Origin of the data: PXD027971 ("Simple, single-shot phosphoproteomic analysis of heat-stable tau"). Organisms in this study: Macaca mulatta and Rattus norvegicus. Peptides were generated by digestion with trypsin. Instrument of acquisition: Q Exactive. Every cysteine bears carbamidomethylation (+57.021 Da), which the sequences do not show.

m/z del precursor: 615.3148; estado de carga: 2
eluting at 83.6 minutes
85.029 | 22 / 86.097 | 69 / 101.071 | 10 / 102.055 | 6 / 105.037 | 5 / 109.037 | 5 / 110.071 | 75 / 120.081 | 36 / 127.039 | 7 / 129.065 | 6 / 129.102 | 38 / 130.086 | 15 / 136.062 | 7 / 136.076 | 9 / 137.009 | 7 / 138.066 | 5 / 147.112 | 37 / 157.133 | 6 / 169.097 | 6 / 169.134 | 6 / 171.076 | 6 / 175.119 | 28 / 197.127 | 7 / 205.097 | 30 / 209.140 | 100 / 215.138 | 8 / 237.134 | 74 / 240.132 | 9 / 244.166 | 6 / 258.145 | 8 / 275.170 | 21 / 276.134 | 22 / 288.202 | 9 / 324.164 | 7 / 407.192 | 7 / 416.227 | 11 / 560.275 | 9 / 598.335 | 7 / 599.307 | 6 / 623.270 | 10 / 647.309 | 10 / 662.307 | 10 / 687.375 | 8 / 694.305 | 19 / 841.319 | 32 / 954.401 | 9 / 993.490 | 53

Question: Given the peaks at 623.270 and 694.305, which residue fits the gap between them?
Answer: The observed gap, 71.035, agrees with the residue mass of alanine (A), 71.037.

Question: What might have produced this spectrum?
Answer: HVSIVASEMEK
Assignment confidence: 0.99

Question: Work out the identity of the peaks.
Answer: 86.097 (imm(L/I)); 102.055 (imm(E)); 110.071 (imm(H)); 129.102 (y1-H2O); 130.086 (y1-NH3); 147.112 (y1); 209.140 (a2); 237.134 (b2); 258.145 (y2-H2O); 324.164 (b3); 407.192 (y3); 623.270 (y5); 694.305 (y6); 993.490 (y9)

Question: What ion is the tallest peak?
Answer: It is a2 at m/z 209.140: the first 2 residues (HV), charge 1+, minus CO.

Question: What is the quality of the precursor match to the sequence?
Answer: m/z calculated: 615.3134. Resulting error: +2.3 ppm.

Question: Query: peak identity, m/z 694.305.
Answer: What appears at m/z 694.305 is y6, namely the last 6 residues (ASEMEK), charge 1+.

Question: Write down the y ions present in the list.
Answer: y1, y3, y5, y6 and y9.